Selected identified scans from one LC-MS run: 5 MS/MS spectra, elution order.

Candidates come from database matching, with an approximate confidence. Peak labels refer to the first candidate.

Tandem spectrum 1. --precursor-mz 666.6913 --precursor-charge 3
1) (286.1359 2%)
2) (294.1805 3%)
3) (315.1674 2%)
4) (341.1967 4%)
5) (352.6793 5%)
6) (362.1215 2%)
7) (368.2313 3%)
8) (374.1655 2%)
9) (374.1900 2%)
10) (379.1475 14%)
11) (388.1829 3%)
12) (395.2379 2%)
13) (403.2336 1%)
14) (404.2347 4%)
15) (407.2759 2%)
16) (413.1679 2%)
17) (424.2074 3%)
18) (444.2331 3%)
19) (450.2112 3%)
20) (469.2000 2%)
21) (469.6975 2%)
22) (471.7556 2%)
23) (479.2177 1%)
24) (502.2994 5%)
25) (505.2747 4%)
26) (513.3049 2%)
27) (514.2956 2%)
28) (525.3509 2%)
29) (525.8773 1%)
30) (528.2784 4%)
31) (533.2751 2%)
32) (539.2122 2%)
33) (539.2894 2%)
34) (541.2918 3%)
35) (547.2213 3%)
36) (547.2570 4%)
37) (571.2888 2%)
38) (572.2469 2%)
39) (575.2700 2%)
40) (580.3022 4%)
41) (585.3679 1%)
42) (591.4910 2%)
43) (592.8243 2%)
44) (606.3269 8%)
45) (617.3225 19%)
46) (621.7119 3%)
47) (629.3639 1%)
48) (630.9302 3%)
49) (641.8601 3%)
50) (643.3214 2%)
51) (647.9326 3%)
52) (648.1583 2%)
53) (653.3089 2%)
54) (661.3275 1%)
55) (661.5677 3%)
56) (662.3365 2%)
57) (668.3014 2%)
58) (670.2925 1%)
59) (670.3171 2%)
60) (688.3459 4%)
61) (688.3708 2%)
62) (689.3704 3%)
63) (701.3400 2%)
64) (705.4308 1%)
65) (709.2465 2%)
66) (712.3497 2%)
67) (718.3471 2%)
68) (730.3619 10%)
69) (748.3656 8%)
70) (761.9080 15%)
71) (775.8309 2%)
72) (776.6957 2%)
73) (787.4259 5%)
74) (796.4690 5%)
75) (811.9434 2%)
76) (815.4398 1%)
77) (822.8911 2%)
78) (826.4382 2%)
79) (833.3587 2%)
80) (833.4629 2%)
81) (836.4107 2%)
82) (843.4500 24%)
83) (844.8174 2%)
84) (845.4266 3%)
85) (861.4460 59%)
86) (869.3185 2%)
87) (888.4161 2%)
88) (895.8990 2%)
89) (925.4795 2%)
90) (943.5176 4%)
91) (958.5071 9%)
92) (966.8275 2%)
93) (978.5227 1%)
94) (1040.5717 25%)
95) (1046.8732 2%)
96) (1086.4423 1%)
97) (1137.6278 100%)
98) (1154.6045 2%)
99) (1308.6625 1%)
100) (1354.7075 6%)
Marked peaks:
m/z 403.2336: y(3)
m/z 502.2994: y(4)
m/z 617.3225: y(5)
m/z 688.3708: y(6)
m/z 787.4259: y(7)
m/z 943.5176: y(9)
m/z 1040.5717: y(10)
m/z 1137.6278: y(11)
m/z 404.2347: b(4)
m/z 533.2751: b(5)
m/z 661.3275: b(7)
m/z 748.3656: b(8)
m/z 861.4460: b(9)
m/z 958.5071: b(10)
m/z 528.2784: b(11)++
m/z 1154.6045: b(12)
m/z 606.3269: b(13)++
m/z 826.4382: y(8)-H2O
m/z 689.3704: y(14)-NH3++
m/z 643.3214: b(7)-H2O
m/z 730.3619: b(8)-H2O
m/z 843.4500: b(9)-H2O
m/z 505.2747: a(5)
m/z 294.1805: internal PPV
Likeliest peptide: KGFAEAGSLPPVGVADVVER
Probability correct: 0.99
Formula: C89H144N24O28 | Matched intensity: 60% | Bonds covered: 13 of 19 | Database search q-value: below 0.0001 | Organism: Caulobacter vibrioides | Order taken from the database: K1-A4, A6-G7, V18-R20

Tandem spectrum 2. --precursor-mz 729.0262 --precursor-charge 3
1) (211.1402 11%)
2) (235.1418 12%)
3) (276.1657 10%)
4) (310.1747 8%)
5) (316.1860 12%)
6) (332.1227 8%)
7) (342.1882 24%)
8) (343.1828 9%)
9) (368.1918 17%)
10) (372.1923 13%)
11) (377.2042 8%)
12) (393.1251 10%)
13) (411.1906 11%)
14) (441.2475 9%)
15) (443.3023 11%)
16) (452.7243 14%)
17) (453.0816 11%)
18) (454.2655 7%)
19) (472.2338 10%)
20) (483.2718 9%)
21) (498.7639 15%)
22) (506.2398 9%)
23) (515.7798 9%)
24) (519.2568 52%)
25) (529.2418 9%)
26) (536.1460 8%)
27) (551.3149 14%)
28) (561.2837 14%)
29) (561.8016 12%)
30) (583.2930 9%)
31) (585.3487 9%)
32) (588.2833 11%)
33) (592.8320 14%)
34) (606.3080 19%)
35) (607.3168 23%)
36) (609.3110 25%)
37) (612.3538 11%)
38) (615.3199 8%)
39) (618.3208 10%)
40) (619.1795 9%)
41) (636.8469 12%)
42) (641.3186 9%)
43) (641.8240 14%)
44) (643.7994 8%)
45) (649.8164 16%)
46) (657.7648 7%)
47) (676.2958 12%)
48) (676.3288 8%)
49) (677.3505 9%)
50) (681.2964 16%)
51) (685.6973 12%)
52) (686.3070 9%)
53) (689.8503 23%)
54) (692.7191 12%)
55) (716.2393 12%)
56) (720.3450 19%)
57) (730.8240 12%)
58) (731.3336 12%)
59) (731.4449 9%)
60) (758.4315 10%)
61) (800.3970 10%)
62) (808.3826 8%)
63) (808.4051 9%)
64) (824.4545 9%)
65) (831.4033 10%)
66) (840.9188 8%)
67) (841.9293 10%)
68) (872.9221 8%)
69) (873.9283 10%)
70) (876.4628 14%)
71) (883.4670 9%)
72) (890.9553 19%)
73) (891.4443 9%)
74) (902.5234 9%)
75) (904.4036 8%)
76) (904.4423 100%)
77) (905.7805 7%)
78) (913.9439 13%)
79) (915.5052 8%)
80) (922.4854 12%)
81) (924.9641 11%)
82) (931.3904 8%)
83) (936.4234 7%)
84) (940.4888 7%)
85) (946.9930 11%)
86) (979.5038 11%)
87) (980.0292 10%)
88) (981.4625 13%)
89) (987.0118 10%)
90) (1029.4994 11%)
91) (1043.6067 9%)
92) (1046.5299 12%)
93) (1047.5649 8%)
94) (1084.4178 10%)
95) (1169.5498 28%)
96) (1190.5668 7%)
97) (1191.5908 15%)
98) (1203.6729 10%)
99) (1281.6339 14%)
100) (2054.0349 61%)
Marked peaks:
m/z 506.2398: y(4)
m/z 904.4423: y(8)
m/z 452.7243: y(8)++
m/z 872.9221: y(16)++
m/z 2054.0349: y(19)
m/z 342.1882: b(3)
m/z 441.2475: b(4)
m/z 588.2833: b(5)
m/z 498.7639: b(9)++
m/z 1281.6339: b(12)
m/z 641.3186: b(12)++
m/z 689.8503: b(13)++
m/z 840.9188: y(16)-CH4SO++
m/z 913.9439: y(17)-NH3++
m/z 831.4033: b(16)-H2O++
m/z 641.8240: b(12)++ 13C
Likeliest peptide: MPIVM[Oxidation]ITGHGDIPMAVEAMR
Probability correct: 0.90
Formula: C93H157N25O27S4 | Matched intensity: 26% | Bonds covered: 8 of 19 | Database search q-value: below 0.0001 | Organism: Caulobacter vibrioides | Order taken from the database: P2-I3, I6-H9, G10-I12, M14-V16, E17-R20

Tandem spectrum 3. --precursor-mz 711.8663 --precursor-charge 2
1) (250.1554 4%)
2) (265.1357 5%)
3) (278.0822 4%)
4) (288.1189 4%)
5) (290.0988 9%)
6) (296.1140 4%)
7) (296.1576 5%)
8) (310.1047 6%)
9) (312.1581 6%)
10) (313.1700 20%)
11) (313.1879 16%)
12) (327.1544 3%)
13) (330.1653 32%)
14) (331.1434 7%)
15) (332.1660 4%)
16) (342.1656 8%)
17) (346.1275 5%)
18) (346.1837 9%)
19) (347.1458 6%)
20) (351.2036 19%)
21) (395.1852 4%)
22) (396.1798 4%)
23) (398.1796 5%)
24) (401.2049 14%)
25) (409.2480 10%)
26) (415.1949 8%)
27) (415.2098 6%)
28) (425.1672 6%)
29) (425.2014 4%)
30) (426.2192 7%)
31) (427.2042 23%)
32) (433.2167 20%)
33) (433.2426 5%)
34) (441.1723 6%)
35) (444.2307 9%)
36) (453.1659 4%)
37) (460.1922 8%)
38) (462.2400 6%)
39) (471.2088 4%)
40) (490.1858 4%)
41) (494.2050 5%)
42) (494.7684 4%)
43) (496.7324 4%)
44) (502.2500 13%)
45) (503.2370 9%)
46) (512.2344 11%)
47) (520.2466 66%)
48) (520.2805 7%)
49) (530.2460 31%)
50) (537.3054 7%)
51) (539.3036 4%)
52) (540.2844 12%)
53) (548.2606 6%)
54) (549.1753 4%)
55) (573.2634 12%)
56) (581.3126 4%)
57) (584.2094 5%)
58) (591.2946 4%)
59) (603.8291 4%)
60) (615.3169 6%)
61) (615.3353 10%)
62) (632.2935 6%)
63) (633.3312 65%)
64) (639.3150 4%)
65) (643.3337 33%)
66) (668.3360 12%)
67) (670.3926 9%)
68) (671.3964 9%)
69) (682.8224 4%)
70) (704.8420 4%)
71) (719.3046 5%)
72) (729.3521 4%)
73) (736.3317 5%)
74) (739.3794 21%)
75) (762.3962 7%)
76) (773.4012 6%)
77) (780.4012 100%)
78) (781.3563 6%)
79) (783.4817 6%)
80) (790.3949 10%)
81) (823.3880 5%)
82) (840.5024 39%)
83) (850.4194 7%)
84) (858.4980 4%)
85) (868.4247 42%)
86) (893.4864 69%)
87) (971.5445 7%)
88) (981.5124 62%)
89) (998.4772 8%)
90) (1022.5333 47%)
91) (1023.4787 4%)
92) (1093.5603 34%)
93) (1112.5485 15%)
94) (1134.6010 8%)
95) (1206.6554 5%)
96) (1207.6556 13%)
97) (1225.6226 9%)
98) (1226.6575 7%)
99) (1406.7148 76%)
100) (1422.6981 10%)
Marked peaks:
m/z 346.1837: y(3)
m/z 433.2167: y(4)
m/z 520.2466: y(5)
m/z 633.3312: y(6)
m/z 780.4012: y(7)
m/z 893.4864: y(8)
m/z 1022.5333: y(9)
m/z 1093.5603: y(10)
m/z 1206.6554: y(11)
m/z 603.8291: y(11)++
m/z 330.1653: b(3)
m/z 401.2049: b(4)
m/z 530.2460: b(5)
m/z 643.3337: b(6)
m/z 790.3949: b(7)
m/z 415.2098: y(4)-H2O
m/z 615.3169: y(6)-H2O
m/z 762.3962: y(7)-H2O
m/z 312.1581: b(3)-H2O
m/z 512.2344: b(5)-H2O
m/z 502.2500: a(5)
m/z 615.3353: a(6)
Likeliest peptide: SELAELFLSSNGR
Probability correct: 0.99
Formula: C61H99N17O22 | Matched intensity: 44% | Bonds covered: 9 of 12 | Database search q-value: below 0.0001 | Organism: Caulobacter vibrioides | Order taken from the database: S1-E2, N11-R13

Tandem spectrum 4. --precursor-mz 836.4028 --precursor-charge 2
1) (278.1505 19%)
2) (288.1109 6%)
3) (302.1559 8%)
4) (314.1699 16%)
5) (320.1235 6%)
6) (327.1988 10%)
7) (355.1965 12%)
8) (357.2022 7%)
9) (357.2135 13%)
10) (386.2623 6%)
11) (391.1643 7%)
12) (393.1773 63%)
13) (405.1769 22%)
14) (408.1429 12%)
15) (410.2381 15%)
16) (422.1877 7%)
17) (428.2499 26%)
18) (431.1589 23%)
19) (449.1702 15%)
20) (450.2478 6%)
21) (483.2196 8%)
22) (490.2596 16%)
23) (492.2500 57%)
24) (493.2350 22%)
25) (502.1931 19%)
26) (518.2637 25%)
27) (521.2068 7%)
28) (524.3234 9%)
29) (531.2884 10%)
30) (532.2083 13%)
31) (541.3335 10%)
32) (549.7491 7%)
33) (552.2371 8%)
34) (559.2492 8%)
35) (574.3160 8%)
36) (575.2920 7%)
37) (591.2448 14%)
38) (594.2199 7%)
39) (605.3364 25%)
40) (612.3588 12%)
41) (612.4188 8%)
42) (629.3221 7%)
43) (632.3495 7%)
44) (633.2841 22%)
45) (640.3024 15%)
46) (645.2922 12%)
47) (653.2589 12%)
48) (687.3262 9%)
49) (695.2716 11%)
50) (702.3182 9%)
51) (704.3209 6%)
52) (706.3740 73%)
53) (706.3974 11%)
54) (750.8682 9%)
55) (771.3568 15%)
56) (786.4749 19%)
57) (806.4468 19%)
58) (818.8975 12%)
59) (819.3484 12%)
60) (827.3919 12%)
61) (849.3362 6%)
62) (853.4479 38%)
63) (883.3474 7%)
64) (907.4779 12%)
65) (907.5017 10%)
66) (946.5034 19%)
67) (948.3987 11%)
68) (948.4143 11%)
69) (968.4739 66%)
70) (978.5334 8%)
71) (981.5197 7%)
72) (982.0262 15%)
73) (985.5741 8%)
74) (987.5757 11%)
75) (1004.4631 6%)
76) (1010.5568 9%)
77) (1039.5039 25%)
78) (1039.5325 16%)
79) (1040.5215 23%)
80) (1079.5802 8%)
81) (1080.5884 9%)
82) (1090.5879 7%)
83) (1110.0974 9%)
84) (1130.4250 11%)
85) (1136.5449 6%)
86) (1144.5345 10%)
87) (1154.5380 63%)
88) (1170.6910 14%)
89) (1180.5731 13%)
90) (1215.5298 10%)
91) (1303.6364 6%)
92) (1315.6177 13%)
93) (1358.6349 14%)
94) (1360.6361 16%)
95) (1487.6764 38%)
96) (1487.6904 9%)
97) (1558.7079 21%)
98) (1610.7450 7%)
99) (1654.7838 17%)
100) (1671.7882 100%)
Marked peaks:
m/z 278.1505: y(2)
m/z 393.1773: y(3)
m/z 492.2500: y(4)
m/z 605.3364: y(5)
m/z 706.3740: y(6)
m/z 853.4479: y(7)
m/z 968.4739: y(8)
m/z 1039.5039: y(9)
m/z 1154.5380: y(10)
m/z 1358.6349: y(12)
m/z 1487.6764: y(13)
m/z 1558.7079: y(14)
m/z 314.1699: b(3)
m/z 518.2637: b(5)
m/z 633.2841: b(6)
m/z 704.3209: b(7)
m/z 819.3484: b(8)
m/z 1180.5731: b(11)
m/z 1136.5449: y(10)-H2O
m/z 771.3568: y(14)-NH3++
m/z 948.4143: b(9)-H2O
m/z 827.3919: precursor-H2O++
m/z 1671.7882: precursor
m/z 320.1235: internal GFD
m/z 405.1769: internal AEGF
Likeliest peptide: IAEGFDADFTIVDMK
Probability correct: 0.99
Formula: C75H114N16O25S | Matched intensity: 48% | Bonds covered: 12 of 14 | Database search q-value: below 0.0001 | Organism: Caulobacter vibrioides | Order taken from the database: G4-F5, M14-K15
Another precursor seems to contribute: YDEWTATVVSAFQR, charge 2, m/z 836.90; its peaks: y(3) 450.2478, b(4) 594.2199, y(7) 806.4468, y(8) 907.5017, y(9) 978.5334, y(10) 1079.5802

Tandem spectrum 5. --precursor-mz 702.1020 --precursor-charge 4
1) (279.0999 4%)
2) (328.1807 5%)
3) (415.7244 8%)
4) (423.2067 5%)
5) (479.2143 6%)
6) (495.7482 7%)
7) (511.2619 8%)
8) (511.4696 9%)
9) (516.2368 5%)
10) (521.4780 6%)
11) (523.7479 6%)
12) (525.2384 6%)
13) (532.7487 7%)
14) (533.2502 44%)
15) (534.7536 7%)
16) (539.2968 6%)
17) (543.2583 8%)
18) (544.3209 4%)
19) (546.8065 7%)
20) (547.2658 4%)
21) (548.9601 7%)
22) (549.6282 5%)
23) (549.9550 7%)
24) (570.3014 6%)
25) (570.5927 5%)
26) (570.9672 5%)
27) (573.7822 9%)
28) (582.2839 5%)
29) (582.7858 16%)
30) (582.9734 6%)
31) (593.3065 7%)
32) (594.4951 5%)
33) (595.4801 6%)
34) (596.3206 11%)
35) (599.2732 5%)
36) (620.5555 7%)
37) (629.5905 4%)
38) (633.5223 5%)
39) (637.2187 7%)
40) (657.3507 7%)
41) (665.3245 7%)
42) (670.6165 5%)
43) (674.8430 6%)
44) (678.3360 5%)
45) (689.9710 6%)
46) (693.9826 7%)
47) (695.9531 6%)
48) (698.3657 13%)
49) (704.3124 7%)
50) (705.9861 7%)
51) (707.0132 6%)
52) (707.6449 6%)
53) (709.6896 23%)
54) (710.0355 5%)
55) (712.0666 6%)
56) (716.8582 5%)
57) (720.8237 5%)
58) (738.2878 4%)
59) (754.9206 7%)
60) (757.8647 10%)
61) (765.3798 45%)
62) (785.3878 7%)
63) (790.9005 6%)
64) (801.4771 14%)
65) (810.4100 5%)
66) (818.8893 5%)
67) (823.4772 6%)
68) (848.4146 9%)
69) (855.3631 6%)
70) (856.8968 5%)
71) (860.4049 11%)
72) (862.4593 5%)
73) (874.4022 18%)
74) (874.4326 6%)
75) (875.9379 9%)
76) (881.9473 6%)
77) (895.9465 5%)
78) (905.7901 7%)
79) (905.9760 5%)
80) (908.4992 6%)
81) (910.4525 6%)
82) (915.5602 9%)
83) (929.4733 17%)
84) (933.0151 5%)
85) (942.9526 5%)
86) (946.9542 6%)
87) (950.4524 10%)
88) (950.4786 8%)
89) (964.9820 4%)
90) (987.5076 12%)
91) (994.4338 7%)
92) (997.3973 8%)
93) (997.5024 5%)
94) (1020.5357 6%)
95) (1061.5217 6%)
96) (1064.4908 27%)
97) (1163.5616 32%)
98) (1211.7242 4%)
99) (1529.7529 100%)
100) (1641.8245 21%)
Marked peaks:
m/z 596.3206: y(6)
m/z 987.5076: y(9)
m/z 716.8582: y(13)++
m/z 1529.7529: y(14)
m/z 765.3798: y(14)++
m/z 620.5555: y(22)++++
m/z 848.4146: b(7)
m/z 1064.4908: b(9)
m/z 532.7487: b(9)++
m/z 1163.5616: b(10)
m/z 582.2839: b(10)++
m/z 862.4593: y(16)-H2O++
m/z 523.7479: b(9)-H2O++
m/z 479.2143: internal YTDV
m/z 543.2583: internal PSMNL
Likeliest peptide: INVKDDYTDVLPSMNLIYDLGGGHR
Probability correct: 0.90
Formula: C123H193N33O40S | Matched intensity: 30% | Bonds covered: 8 of 24 | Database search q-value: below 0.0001 | Organism: Caulobacter vibrioides | Order taken from the database: I1-V3, K4-Y7, T8-D9, S13-L16, I17-D19, L20-R25

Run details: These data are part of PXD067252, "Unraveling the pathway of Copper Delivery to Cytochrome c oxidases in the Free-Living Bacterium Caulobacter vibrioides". Organism(s): Caulobacter vibrioides NA1000. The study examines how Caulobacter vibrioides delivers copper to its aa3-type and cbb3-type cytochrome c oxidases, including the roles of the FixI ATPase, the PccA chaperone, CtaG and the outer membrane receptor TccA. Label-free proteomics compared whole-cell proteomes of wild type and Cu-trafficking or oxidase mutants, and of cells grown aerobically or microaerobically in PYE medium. Protease for the digest: trypsin. MS instrument: timsTOF Pro.